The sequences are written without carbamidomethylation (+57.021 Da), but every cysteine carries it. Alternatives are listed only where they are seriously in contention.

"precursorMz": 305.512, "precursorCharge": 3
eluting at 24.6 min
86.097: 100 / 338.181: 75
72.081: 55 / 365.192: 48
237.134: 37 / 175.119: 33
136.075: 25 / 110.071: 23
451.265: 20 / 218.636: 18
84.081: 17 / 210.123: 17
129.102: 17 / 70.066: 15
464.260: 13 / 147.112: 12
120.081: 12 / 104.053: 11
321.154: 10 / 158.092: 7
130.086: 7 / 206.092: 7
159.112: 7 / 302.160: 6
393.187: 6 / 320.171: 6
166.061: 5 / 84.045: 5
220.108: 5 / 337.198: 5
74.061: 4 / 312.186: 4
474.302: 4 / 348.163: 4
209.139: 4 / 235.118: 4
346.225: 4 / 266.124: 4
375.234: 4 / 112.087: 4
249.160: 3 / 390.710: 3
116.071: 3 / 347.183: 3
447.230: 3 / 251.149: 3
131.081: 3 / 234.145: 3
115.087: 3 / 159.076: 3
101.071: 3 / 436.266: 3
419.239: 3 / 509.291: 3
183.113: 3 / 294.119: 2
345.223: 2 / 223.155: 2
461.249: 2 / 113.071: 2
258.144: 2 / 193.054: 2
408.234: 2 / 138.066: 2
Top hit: VHQVLYR
Certainty: 99%
Other candidates: none in contention
Mods: none
Chemical formula: C42H67N13O10
Theoretical neutral mass: 913.5134 Da
Intensity explained: 67%
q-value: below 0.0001
Source protein: Thiosulfate sulfurtransferase (Tst, P52196)
Observed mass: 913.514 Da
Assigned peaks:
| m/z | ion |
|---|---|
| 175.119 | y1 |
| 338.181 | y2 |
| 451.265 | y3 |
| 237.134 | b2 |
| 365.192 | b3 |
| 464.260 | b4 |
| 158.092 | y1-NH3 |
| 320.171 | y2-H2O |
| 321.154 | y2-NH3 |
| 347.183 | b3-H2O |
| 348.163 | b3-NH3 |
| 447.230 | b4-NH3 |
| 209.139 | a2 |
| 337.198 | a3 |
| 436.266 | a4 |
| 266.124 | internal HQ |
| 72.081 | Imm-V |
| 84.045 | Imm-Q-NH3 |
| 86.097 | Imm-L/I |
| 101.071 | Imm-Q |
| 110.071 | Imm-H |
| 112.087 | Imm-R-NH3 |
| 136.075 | Imm-Y |

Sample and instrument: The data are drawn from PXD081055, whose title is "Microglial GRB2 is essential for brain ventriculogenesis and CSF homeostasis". The biological material was derived from Mus musculus. Recorded for this sample: material: whole brain; genotype: wild type (Grb2 fl/fl control). Proteins were subjected to digestion with trypsin. Recorded with HCD fragmentation (instrument: Q Exactive Plus).